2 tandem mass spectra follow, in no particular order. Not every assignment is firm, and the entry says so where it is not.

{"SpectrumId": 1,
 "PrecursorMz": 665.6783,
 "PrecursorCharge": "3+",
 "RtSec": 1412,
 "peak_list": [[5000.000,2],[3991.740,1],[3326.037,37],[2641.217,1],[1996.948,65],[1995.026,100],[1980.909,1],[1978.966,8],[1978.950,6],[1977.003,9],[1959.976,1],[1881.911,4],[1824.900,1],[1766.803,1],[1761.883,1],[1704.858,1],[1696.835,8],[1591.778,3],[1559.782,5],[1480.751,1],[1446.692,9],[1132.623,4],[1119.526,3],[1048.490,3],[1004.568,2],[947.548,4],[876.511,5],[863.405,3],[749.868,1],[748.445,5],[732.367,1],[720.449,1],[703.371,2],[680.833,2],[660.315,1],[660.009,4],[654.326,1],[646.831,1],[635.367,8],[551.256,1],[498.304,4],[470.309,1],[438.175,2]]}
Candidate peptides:
#1 REIVHLQAGQC[Carbamidomethyl]GNQIGSK - 50%
#2 REIVHIQAGQC[Carbamidomethyl]GNQIGSK - 50%
Fragment annotation for the leading candidate: {"precursor": 1995.026, "b13-NH3": 1446.692, "b5": 635.367, "b6": 748.445, "b7": 876.511, "b8": 947.548, "b4": 498.304, "precursor-NH3(3+)": 660.009, "b10": 1132.623, "y10": 1048.490, "y8": 863.405, "b14": 1591.778, "y11": 1119.526, "y7": 703.371, "b9": 1004.568, "y13(2+)": 680.833, "b15": 1704.858, "a4": 470.309, "b13(2+)": 732.367, "b11(2+)": 646.831, "a6": 720.449, "b16": 1761.883, "y11-H2O(2+)": 551.256}

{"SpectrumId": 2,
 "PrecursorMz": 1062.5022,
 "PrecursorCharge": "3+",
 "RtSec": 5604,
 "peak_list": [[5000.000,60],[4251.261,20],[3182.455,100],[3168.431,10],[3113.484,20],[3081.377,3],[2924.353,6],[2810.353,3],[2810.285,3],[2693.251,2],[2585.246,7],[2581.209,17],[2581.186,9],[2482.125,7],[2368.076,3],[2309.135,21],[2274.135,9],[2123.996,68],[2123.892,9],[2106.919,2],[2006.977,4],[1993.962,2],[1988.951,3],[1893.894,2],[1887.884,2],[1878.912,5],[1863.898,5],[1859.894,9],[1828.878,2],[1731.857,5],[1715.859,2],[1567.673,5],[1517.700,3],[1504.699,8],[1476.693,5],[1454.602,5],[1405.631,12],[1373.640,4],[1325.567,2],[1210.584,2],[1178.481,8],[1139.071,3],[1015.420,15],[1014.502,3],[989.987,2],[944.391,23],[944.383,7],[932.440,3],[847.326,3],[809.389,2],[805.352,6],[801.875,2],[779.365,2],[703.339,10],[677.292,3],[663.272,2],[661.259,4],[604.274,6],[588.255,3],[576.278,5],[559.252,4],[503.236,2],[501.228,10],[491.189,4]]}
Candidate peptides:
#1 NFEEIVNDNSKDVLIEFYAPWC[Carbamidomethyl]GHC[Carbamidomethyl]K at M+1 - 35%
#2 NFDEIVNDNTKDVLIEFYAPWC[Carbamidomethyl]GHC[Carbamidomethyl]K at M+1 - 35%
#3 NFDDIVNDETKDVLIEFYAPWC[Carbamidomethyl]GHC[Carbamidomethyl]K - 15%
Fragment annotation for the leading candidate: {"b8-NH3": 944.391, "y8": 1015.420, "b12": 1405.631, "y4": 501.228, "b16": 1859.894, "b13": 1504.699, "y9": 1178.481, "y7": 944.383, "y12": 1567.673, "a13": 1476.693, "y11": 1454.602, "y5": 661.259, "b17": 2006.977, "b17-H2O": 1988.951, "y6": 847.326, "b14(2+)": 809.389, "y10(2+)": 663.272, "y10": 1325.567}

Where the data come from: The sample analysed here came from Adineta vaga. Sample conditions: material: whole animal soluble protein extract. The proteins were cleaved with trypsin. Measurements were performed with timsTOF Pro as the instrument.